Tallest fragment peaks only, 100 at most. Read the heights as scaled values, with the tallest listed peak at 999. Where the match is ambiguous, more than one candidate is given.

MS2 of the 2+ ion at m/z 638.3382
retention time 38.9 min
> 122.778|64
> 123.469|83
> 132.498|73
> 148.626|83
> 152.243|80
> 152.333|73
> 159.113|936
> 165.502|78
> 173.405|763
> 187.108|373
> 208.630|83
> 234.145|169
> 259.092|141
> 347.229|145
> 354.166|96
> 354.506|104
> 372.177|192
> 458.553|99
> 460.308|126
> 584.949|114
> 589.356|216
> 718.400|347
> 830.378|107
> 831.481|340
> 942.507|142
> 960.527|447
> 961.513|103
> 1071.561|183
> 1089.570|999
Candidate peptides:
#1 SVEELEELLSK (99%)
Modifications: none | Explained intensity: 70% | Cleavages seen: 7 of 10 | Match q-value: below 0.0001 | Source protein: Putative diguanylate cyclase YfiN (yfiN, A0A0D8FU95) | Order taken from the database: S1-V2, E7-L8, S10-K11
Annotated peaks:
234.145: y(2)
347.229: y(3)
589.356: y(5)
718.400: y(6)
831.481: y(7)
960.527: y(8)
1089.570: y(9)
187.108: b(2)
942.507: y(8)-H2O
1071.561: y(9)-H2O
159.113: a(2)
259.092: int. EE
354.166: int. EEL-H2O
372.177: int. EEL

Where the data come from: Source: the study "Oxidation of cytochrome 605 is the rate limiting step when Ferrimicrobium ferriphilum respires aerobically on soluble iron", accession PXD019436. The material is from Ferrimicrobium acidiphilum DSM 19497. Sample conditions: strain: DSM 19497; material: cells. The sample was digested using trypsin. These are HCD spectra acquired on Orbitrap Fusion.